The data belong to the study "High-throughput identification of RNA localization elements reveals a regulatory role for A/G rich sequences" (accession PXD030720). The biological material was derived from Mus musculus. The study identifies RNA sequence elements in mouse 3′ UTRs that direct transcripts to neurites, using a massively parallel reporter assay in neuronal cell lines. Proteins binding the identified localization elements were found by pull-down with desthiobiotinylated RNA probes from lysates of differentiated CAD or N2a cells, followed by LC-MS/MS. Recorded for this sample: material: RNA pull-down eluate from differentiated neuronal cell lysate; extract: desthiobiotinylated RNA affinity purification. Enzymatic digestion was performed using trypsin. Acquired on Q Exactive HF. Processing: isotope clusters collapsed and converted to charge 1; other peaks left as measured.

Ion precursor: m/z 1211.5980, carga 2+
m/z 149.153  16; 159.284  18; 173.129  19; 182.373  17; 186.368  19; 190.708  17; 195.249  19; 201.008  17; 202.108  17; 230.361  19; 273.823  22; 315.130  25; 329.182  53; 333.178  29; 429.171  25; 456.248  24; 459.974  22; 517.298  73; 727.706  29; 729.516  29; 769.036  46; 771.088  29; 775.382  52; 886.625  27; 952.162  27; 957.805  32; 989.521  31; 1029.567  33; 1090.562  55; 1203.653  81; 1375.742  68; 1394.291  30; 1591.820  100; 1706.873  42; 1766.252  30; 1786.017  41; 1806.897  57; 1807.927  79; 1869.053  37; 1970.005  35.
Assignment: SLQADTTNTDTALTTLEEALADK
Confidence: probable, 90%
Competing matches: nothing close
Modified residues: none
Formula: C100H168N26O43
Mass error: +2.3 ppm
Matched intensity: 45%
Bond coverage: 10 of 22
Source protein: ELKS/Rab6-interacting/CAST family member 1 (Erc1, Q99MI1)
Position in protein: 603-625
Measured neutral mass: 2421.181 Da
Residues whose order the peaks leave open: S1-Q3, A4-T6, T7-N8, T9-D10, T11-A12, T15-L16, A19-L20, A21-K23
Annotation:
333.178 → y3
517.298 → y5
775.382 → y7
989.521 → y9
1090.562 → y10
1203.653 → y11
1375.742 → y13
1591.820 → y15
1806.897 → y17
329.182 → b3
173.129 → a2
315.130 → int. QAD